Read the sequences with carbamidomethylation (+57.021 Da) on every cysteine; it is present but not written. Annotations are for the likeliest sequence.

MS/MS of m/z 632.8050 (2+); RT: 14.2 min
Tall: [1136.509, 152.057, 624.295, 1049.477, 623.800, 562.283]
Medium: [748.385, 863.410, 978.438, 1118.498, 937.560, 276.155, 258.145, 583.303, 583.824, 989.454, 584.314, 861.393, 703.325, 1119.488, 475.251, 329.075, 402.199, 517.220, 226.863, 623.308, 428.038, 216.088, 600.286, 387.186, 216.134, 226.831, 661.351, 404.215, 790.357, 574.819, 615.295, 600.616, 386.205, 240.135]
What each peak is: {"276.155": "y2", "404.215": "y3", "475.251": "y4", "562.283": "y5", "661.351": "y6", "748.385": "y7", "863.410": "y8", "978.438": "y9", "1049.477": "y10", "1136.509": "y11", "216.134": "b2", "402.199": "b4", "517.220": "b5", "703.325": "b7", "790.357": "b8", "861.393": "b9", "989.454": "b10", "1118.498": "b11", "258.145": "y2-H2O", "386.205": "y3-H2O", "387.186": "y3-NH3", "1119.488": "y11-NH3", "623.800": "prec-H2O 2+", "624.295": "prec-NH3 2+"}
Candidate: KSADDSVSAQEK
Estimated confidence: confident, 99%
PTMs: none | Chemical formula: C50H85N15O23 | Calculated monoisotopic mass: 1263.5943 Da | Precursor error: +0.9 ppm | Share of listed intensity explained: 69% | Backbone bonds with an ion: 11 of 11 | Order not fixed by the main ion series: none

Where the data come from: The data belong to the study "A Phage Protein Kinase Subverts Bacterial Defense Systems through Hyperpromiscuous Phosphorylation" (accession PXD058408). The biological material was derived from Escherichia coli. The protease here was trypsin. Ion dissociation was performed by HCD.